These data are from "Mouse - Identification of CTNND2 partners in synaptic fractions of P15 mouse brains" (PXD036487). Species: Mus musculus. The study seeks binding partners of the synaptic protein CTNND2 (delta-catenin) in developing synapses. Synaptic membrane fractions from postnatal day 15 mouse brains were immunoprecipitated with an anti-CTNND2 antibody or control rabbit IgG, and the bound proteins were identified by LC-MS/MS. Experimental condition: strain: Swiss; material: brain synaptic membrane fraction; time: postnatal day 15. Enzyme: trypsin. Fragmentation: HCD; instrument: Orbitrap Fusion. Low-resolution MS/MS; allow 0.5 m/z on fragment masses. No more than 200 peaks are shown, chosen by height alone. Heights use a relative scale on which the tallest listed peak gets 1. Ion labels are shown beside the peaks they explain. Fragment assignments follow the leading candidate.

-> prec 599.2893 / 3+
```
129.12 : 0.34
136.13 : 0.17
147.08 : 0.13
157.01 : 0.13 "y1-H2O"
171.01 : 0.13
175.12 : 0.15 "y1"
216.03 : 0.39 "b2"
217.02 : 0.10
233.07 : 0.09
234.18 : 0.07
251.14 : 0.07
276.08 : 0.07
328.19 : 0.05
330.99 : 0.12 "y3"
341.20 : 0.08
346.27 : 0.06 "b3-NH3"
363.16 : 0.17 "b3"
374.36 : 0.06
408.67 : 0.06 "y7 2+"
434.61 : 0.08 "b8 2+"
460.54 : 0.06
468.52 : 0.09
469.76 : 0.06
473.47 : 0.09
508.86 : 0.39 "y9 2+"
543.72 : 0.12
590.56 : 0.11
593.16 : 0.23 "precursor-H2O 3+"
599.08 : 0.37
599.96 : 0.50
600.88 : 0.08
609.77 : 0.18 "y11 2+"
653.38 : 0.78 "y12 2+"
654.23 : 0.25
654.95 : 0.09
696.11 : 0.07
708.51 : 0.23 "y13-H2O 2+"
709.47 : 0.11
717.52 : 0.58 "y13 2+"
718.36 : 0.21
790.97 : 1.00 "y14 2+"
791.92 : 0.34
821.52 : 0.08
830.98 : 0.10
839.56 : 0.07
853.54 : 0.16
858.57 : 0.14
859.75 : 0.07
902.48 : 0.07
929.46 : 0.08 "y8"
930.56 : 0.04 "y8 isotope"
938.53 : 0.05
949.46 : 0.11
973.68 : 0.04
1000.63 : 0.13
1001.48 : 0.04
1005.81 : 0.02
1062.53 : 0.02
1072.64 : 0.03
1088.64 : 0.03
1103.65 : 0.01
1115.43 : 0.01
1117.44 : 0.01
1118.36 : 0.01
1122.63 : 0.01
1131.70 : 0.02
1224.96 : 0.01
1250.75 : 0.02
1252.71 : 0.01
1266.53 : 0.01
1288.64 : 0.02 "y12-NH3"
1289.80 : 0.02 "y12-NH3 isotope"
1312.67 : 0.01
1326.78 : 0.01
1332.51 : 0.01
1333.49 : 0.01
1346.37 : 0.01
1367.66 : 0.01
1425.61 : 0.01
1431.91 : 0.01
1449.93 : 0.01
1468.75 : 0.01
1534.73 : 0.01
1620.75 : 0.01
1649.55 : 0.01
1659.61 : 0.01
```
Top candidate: TNFQSSDSLAREEVGR
Certainty: 99%
PTMs: none
Formula: C73H118N24O29
Calculated monoisotopic mass: 1794.8497 Da
Mass error: -2.0 ppm
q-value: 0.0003
Protein's organism: Mus musculus
Precursor neutral mass: 1794.846 Da
Order not fixed by the main ion series: T1-N2, S6-D7, A10-E13, V14-G15